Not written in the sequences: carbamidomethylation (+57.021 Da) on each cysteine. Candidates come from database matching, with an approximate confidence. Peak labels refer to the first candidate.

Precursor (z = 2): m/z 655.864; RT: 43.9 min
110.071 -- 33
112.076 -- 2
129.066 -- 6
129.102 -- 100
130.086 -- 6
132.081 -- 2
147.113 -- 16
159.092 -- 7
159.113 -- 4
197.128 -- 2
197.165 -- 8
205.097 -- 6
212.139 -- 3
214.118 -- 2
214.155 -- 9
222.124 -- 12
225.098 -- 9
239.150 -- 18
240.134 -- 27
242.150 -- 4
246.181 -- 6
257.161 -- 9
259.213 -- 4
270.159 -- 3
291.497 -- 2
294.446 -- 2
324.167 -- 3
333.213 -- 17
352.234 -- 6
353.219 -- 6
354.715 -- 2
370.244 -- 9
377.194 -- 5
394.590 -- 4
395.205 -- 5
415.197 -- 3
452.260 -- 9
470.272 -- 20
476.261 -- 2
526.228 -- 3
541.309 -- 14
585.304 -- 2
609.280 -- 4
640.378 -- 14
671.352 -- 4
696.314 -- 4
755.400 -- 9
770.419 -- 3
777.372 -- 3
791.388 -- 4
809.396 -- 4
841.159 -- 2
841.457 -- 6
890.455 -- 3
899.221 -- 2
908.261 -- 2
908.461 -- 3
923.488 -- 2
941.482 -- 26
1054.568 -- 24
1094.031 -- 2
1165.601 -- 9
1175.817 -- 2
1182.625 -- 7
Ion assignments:
| m/z | ion |
|---|---|
| 110.071 | H immonium |
| 129.102 | y1-H2O+ |
| 130.086 | y1-NH3+ |
| 147.113 | y1+ |
| 159.092 | W immonium |
| 214.155 | internal QL-CO |
| 225.098 | internal HS |
| 239.150 | b2-H2O+ |
| 240.134 | b2-NH3+ |
| 242.150 | internal QL |
| 246.181 | y2+ |
| 257.161 | b2+ |
| 324.167 | internal HSV |
| 333.213 | y3+ |
| 352.234 | b3-H2O+ |
| 353.219 | b3-NH3+ |
| 370.244 | b3+ |
| 395.205 | internal VAHS |
| 415.197 | internal LWD |
| 452.260 | y4-H2O+ |
| 470.272 | y4+ |
| 541.309 | y5+ |
| 640.378 | y6+ |
| 671.352 | b5+ |
| 755.400 | y7+ |
| 770.419 | b6+ |
| 841.457 | b7+ |
| 941.482 | y8+ |
| 1054.568 | y9+ |
| 1165.601 | y10-NH3+ |
| 1182.625 | y10+ |
Best match: KQLWDVAHSVK
Probability: 0.99
Lower-ranked matches: -
Calculated monoisotopic mass: 1309.7143 Da; Matched intensity: 79%; Backbone bonds with an ion: 10 of 10; Protein: Glycogen [starch] synthase, liver (GYS2, P54840); Protein positions: 387-397; Observed mass: 1309.713 Da; Residues the ladder does not order: none

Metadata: Organism(s): Homo sapiens. Experimental condition: clinical group: histologically normal; time: adult; material: liver; extract: basic reversed-phase peptide fractionation; method: basic reversed-phase fractionation, LTQ Orbitrap Elite; fraction: 23. Digestion protease: trypsin. Which fragmentation method? HCD.